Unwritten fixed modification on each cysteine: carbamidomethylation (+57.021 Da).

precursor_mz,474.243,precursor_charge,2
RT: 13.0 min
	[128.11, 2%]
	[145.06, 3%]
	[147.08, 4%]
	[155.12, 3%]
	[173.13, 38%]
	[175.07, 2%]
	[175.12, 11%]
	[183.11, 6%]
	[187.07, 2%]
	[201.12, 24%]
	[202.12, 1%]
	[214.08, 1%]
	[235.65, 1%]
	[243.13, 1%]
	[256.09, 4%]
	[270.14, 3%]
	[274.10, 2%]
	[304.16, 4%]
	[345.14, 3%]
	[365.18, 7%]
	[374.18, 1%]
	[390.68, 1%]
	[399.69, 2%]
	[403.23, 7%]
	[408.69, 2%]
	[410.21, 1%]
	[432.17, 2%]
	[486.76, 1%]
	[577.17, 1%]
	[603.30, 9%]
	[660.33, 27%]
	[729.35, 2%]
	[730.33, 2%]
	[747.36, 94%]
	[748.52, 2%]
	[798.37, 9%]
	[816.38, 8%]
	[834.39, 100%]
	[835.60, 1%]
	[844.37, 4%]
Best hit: ISSGEAVER - 99%
Chemical formula: C38H66N12O16
Order not fixed by the main ion series: E5-A6
Annotation: 834.39 = y8, 747.36 = y7, 173.13 = a2, 660.33 = y6, 201.12 = b2, 175.12 = y1, 603.30 = y5, 816.38 = y8-H2O, 365.18 = y7-H2O^2, 403.23 = y3, 183.11 = b2-H2O, 304.16 = y2, 256.09 = internal-SGE-H2O, 147.08 = internal-SS-CO, 145.06 = internal-SG, 270.14 = b3-H2O, 345.14 = internal-SGEA, 730.33 = y7-NH3, 729.35 = y7-H2O, 274.10 = internal-SGE, 175.07 = internal-SS, 187.07 = internal-GE, 408.69 = y8-H2O^2, 374.18 = y7^2

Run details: Proteins were proteolysed with trypsin. How were the spectra acquired? On Orbitrap Exploris 480, using HCD.